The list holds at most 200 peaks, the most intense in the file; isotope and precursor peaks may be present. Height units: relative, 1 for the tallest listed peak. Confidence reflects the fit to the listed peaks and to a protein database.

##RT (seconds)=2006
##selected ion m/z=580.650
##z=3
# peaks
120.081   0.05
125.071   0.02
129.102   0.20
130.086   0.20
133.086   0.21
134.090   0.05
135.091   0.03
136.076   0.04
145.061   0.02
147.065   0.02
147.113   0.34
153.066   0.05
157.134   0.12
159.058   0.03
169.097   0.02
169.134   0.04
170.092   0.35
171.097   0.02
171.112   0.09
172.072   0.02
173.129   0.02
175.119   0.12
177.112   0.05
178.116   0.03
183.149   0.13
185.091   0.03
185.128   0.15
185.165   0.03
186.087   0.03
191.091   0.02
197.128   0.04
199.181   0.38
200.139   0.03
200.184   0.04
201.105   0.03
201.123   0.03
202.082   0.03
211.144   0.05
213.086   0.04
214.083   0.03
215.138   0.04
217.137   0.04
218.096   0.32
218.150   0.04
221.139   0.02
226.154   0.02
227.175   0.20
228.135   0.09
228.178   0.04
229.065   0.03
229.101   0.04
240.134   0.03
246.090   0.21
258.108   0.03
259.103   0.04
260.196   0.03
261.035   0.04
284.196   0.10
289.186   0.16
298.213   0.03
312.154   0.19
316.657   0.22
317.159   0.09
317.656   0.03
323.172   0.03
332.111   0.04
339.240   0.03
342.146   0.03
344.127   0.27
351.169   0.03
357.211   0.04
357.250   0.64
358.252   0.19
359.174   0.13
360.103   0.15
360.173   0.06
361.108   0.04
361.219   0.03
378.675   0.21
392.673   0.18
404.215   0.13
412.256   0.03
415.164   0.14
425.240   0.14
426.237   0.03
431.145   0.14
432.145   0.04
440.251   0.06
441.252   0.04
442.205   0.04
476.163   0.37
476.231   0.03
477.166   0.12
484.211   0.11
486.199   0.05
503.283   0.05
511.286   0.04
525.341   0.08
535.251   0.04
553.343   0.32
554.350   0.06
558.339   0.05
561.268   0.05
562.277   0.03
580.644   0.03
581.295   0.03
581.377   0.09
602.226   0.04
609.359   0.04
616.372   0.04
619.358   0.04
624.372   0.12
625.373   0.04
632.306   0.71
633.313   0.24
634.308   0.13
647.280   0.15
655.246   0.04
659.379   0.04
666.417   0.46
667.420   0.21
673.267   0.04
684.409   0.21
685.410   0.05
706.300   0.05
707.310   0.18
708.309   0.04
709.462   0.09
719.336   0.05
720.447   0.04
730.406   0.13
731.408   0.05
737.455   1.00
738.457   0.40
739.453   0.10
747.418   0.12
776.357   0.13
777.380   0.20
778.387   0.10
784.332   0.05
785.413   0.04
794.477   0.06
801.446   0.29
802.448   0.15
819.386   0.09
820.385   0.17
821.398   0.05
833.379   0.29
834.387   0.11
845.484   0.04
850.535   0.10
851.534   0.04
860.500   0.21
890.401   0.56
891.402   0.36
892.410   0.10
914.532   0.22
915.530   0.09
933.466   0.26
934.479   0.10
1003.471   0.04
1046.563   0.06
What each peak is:
m/z 147.11: y1 +K
m/z 218.15: y2 +A
m/z 289.19: y3 +A
m/z 404.22: y4 +D
m/z 535.25: y5 +M
m/z 632.31: y6 +P
m/z 316.66: y6++
m/z 719.34: y7 +S
m/z 776.36: y8 +G
m/z 833.38: y9 +G
m/z 890.40: y10 +G
m/z 226.15: b2 +KP
m/z 440.25: b4 +DV
m/z 666.42: b6 +II
m/z 737.46: b7 +A
m/z 850.54: b8 +L
m/z 129.10: y1-H2O
m/z 130.09: y1-NH3
m/z 200.14: y2-H2O
m/z 201.12: y2-NH3
m/z 351.17: y7-H2O++
m/z 323.17: b3-H2O
m/z 412.26: a4
m/z 709.46: a7
m/z 172.07: int. GGG
m/z 202.08: int. GGS
m/z 228.14: int. LGG
m/z 258.11: int. DAA
m/z 259.10: int. GGGS
m/z 298.21: int. IIA
m/z 312.15: int. PDV
m/z 344.13: int. PMD
m/z 415.16: int. PMDA
m/z 425.24: int. PDVI
m/z 486.20: int. PMDAA
m/z 609.36: int. PDVIIA
m/z 317.16: y6++ isotope
m/z 633.31: y6 isotope
m/z 667.42: b6 isotope
m/z 738.46: b7 isotope
m/z 834.39: y9 isotope
m/z 851.53: b8 isotope
m/z 891.40: y10 isotope
m/z 892.41: y10 2nd isotope
Best match: KPDVIIALGGGSPMDAAK (confident)
Molecular formula: C76H130N20O24S | Calculated mass: 1738.9288 Da | Matched intensity: 41% | Backbone bonds with an ion: 14 of 17 | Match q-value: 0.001 | Stretches of unproven order: K1-P2, D3-V4

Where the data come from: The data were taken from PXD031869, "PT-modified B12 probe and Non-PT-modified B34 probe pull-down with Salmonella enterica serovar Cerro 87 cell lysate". Sample origin: Salmonella enterica subsp. enterica serovar Cerro. Sample conditions: strain: Cerro 87; material: cell lysate pull-down; medium: LB; treatment: PT-modified DNA probe B12 pull-down. Proteins were proteolysed with trypsin. The data come from Q Exactive.